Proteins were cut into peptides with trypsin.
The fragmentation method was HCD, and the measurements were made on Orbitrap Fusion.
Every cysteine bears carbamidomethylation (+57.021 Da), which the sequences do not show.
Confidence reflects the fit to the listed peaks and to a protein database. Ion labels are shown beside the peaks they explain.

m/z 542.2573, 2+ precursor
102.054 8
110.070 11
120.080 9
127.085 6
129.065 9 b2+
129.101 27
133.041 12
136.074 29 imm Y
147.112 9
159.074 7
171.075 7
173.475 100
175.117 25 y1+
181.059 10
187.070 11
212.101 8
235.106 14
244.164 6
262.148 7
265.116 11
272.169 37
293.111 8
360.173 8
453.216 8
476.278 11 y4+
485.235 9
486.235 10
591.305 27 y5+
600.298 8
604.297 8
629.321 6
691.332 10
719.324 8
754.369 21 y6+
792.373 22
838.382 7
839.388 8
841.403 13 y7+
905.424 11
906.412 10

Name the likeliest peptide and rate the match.
- AGNSYDSTLR | near certain, 99%